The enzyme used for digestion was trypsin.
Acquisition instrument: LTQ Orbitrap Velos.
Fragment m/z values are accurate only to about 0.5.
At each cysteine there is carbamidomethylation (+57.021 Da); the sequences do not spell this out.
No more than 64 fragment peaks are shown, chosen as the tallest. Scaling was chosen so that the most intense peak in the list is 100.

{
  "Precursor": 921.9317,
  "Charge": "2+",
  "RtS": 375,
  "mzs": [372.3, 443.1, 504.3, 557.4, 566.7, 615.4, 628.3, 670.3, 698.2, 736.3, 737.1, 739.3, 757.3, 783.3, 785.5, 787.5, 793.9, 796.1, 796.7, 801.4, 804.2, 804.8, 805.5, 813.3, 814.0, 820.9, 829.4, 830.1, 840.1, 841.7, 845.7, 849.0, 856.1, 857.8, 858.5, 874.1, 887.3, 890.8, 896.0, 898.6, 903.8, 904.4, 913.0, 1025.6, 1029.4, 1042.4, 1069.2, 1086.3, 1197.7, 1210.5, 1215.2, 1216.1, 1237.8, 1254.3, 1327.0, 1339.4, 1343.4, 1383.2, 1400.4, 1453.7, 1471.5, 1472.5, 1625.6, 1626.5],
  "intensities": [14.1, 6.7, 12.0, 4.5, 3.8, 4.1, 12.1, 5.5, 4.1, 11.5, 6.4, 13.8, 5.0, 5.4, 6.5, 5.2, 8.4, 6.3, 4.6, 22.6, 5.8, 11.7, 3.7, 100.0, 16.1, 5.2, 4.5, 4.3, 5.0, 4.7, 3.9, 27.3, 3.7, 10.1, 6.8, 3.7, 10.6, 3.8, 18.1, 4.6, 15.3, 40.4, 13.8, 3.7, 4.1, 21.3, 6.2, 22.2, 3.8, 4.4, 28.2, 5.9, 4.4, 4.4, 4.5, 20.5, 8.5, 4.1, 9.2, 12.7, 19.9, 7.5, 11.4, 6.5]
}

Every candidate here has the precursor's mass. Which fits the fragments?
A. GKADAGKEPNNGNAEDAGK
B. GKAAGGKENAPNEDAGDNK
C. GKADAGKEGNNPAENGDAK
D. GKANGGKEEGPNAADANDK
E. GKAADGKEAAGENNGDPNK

Pick C, GKADAGKEGNNPAENGDAK. b and y ions matched to peaks: 14 for A, 8 for B, 24 for C, 8 for D and 11 for E.

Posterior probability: 0.90
Ions assigned: 372.3 [b4+], 443.1 [b5+], 504.3 [y5+], 628.3 [b7+], 736.3 [y15++], 739.3 [b8-H2O+], 757.3 [b8+], 783.3 [y8-H2O+], 793.9 [y16++], 796.1 [b9-H2O+], 801.4 [y8+], 813.3 [b17++], 829.4 [y17++], 849.0 [b18++], 913.0 [prec-H2O++], 1029.4 [y10+], 1042.4 [b11+], 1069.2 [y11-NH3+], 1086.3 [y11+], 1210.5 [b13+], 1215.2 [y12+], 1216.1 [y12+ iso1], 1339.4 [b14+], 1343.4 [y13+], 1400.4 [y14+], 1453.7 [b15+], 1471.5 [y15+], 1472.5 [y15+ iso1], 1625.6 [b17+], 1626.5 [b17+ iso1]